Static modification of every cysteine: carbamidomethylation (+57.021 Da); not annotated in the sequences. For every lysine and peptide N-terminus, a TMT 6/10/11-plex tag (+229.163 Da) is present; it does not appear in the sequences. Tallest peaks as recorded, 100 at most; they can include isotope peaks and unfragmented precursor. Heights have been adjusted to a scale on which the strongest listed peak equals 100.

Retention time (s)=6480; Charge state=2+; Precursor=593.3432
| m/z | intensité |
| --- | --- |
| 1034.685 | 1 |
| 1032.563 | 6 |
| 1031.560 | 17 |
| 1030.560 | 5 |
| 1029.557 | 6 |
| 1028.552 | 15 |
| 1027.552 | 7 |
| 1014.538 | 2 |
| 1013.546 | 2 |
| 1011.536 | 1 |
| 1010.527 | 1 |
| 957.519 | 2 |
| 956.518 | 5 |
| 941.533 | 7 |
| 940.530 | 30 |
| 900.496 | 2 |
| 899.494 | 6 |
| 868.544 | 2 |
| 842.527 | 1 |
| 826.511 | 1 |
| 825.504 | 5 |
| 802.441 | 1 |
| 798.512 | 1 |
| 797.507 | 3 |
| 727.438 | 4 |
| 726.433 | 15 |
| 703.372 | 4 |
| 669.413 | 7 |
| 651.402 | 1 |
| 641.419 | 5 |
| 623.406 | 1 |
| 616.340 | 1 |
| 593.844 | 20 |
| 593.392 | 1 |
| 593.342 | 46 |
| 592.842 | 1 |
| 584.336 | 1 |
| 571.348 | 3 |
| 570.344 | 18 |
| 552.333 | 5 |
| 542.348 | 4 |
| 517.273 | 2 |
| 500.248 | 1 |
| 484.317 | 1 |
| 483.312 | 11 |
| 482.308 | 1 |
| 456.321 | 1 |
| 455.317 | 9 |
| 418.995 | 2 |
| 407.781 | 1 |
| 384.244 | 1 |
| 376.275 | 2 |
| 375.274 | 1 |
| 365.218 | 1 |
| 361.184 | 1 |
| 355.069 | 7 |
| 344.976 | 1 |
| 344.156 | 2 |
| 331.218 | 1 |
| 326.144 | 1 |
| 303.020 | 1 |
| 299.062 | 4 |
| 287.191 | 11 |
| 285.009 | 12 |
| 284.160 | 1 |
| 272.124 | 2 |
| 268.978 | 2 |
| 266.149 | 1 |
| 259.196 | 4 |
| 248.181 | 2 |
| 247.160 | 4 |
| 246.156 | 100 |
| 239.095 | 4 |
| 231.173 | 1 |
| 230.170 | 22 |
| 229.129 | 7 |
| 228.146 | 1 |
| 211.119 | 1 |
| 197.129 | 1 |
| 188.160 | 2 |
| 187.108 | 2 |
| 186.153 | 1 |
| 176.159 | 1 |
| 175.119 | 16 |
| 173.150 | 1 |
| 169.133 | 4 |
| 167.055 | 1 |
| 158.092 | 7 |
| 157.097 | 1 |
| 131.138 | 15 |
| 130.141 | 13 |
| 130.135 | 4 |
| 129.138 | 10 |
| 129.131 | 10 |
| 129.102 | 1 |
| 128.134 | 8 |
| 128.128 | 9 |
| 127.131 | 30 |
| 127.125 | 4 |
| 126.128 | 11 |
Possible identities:
#1 GPVSVGVDAR (firm)
PTMs: only the fixed ones | Precursor error: +0.2 ppm | Bond coverage: 9 of 9 | Taxon: Homo sapiens | Observed mass: 1184.672 Da
Assignments: 175.119 y1, 246.156 y2, 361.184 y3, 517.273 y5, 616.340 y6, 703.372 y7, 802.441 y8, 899.494 y9, 287.191 b1, 384.244 b2, 483.312 b3, 570.344 b4, 669.413 b5, 726.433 b6, 825.504 b7, 940.530 b8, 158.092 y1-NH3, 228.146 y2-H2O, 229.129 y2-NH3, 344.156 y3-NH3, 500.248 y5-NH3, 552.333 b4-H2O, 651.402 b5-H2O, 259.196 a1, 455.317 a3, 542.348 a4, 641.419 a5, 797.507 a7, 584.336 prec-H2O++, 593.342 prec++, 129.102 int(VG-CO), 157.097 int(VG), 169.133 int(PV-CO), 187.108 int(VS), 197.129 int(PV), 266.149 int(PVS-H2O), 272.124 int(GVD), 284.160 int(PVS), 230.170 whole tag, 126.128 reporter, 127.125 reporter, 127.131 reporter, 128.128 reporter, 128.134 reporter, 129.131 reporter, 129.138 reporter, 130.135 reporter, 130.141 reporter, 131.138 reporter, 231.173 whole tag iso1, 247.160 y2 iso1, 456.321 a3 iso1, 484.317 b3 iso1, 571.348 b4 iso1, 593.844 prec++ iso1, 727.438 b6 iso1, 798.512 a7 iso1, 826.511 b7 iso1, 900.496 y9 iso1, 941.533 b8 iso1

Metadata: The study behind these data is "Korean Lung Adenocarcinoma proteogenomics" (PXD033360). Species sampled: Homo sapiens. Digestion protease: trypsin. MS/MS on Q Exactive, fragmentation by HCD.